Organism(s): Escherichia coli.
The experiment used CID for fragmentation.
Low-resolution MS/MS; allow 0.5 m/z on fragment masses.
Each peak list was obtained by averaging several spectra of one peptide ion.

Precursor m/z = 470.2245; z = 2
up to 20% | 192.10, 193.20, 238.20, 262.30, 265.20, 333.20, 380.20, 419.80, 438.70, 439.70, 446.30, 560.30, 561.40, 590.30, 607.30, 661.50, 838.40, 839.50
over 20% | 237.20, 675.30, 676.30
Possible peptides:
- TYDNLADK (prob. 0.99)
Modifications: none; Formula: C40H62N10O16; Calculated mass: 938.4345 Da; Explained intensity: 94%; Bonds covered: 5 of 7; Residues whose order the peaks leave open: N4-L5, D7-K8
Matched peaks:
237.20 → a(2)
262.30 → y(2)
265.20 → b(2)
333.20 → y(3)
380.20 → b(3)
419.80 → y(7)++
560.30 → y(5)
561.40 → y(5) 13C
590.30 → b(5)-NH3
607.30 → b(5)
675.30 → y(6)
676.30 → y(6) 13C
838.40 → y(7)
839.50 → y(7) 13C